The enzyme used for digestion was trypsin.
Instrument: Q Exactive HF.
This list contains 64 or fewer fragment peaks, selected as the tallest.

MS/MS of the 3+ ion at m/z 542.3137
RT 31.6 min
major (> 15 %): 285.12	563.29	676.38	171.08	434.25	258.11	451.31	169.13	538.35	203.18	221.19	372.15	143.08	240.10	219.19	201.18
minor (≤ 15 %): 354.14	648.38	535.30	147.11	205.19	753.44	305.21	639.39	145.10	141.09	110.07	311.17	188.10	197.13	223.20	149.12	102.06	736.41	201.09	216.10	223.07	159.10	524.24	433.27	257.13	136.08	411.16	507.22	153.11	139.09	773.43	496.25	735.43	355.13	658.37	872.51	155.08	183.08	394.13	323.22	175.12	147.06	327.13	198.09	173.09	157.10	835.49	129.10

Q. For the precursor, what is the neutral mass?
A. 1623.919 Da, obtained as 3 × (m/z − 1.00728).

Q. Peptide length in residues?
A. Peptide length = 9 residues.

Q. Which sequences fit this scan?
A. [iTRAQ8plex]-EELPVNTSK[iTRAQ8plex]
P(correct): 0.99

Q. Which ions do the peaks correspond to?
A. [(563.29, "b(2)"), (676.38, "b(3)"), (434.25, "b(1)"), (451.31, "y(1)"), (538.35, "y(2)"), (648.38, "a(3)"), (535.30, "a(2)"), (753.44, "y(4)"), (639.39, "y(3)"), (311.17, "int. PVN"), (102.06, "imm(E)"), (736.41, "y(4)-NH3"), (773.43, "b(4)"), (735.43, "y(4)-H2O"), (658.37, "b(3)-H2O"), (872.51, "b(5)")]